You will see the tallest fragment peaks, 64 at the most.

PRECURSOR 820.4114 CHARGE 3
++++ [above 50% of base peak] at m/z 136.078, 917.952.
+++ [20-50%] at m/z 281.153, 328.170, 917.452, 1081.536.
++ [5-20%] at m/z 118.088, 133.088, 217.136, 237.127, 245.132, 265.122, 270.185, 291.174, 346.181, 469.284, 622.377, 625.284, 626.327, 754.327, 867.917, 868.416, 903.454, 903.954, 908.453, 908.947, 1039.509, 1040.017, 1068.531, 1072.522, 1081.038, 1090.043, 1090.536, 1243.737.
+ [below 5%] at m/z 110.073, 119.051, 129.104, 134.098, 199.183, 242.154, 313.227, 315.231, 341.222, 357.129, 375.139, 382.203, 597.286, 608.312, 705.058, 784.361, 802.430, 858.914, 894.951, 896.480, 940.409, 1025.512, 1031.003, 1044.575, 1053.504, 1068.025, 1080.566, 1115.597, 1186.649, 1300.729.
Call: EMNLHEWIENNRPAVPFTYV
Match probability: 0.90
Formula: C112H163N29O32S
Theoretical neutral mass: 2458.1740 Da
Matched intensity: 76%
Bonds covered: 10 of 19
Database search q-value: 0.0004
Protein's organism: Carnobacterium divergens
Observed mass: 2458.212 Da
Order not shown by the fragments: E1-N3, L4-H5, E9-A14, P16-F17
Interpreted peaks: 118.088: y1 | 281.153: y2 | 382.203: y3 | 626.327: y5 | 375.139: b3 | 625.284: b5 | 754.327: b6 | 940.409: b7 | 1053.504: b8 | 867.917: b14^2 | 917.452: b15^2 | 1039.509: b17^2 | 1090.043: b18^2 | 608.312: y5-18 | 357.129: b3-18 | 858.914: b14-18^2 | 908.453: b15-18^2 | 908.947: b15-17^2 | 1031.003: b17-17^2 | 1081.038: b18-18^2 | 1081.536: b18-17^2 | 597.286: a5 | 217.136: int(PF-28) | 237.127: int(TY-28) | 245.132: int(PF) | 265.122: int(TY) | 328.170: int(PFT-18) | 346.181: int(PFT) | 110.073: Imm-H | 136.078: Imm-Y | 868.416: b14^2 13C | 917.952: b15^2 13C | 1040.017: b17^2 13C | 1090.536: b18^2 13C
Likely also present: LAGVLAAELGEDVALAK, 2+, precursor 820.48. Ions: 242.154: b3 | 341.222: b4 | 1044.575: y10 | 1186.649: y12

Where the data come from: Sample details: material: bacterial cells; medium: meat simulation medium; time: exponential growth phase. Enzymatic digestion was performed using trypsin. Peptides were fragmented with HCD and the spectra were recorded on Q Exactive HF-X.